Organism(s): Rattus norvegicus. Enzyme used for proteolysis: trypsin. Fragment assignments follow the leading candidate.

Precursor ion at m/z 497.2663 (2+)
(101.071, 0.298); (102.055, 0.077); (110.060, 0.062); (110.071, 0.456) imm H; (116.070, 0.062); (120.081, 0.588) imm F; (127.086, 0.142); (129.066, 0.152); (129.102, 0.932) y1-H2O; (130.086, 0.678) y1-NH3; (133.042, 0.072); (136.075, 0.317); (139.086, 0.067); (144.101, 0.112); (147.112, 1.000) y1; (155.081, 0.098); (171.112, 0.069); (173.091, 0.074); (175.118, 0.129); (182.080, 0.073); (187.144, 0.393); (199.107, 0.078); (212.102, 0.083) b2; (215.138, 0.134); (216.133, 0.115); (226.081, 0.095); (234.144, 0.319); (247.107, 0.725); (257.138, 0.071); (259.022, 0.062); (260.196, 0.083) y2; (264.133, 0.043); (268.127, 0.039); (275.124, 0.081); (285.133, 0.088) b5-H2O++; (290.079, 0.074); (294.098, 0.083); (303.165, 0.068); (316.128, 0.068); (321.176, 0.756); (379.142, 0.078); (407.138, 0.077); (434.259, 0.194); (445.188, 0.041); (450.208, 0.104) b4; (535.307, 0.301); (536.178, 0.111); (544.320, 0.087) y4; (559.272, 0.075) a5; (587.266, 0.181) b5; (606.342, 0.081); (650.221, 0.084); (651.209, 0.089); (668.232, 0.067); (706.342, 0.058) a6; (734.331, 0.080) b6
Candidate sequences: {"[Carbamidomethyl]-GPTHHFIK": "40%", "GPTH[Carbamidomethyl]HFIK": "20%", "anything else": "40%"}
Observed mass: 992.518 Da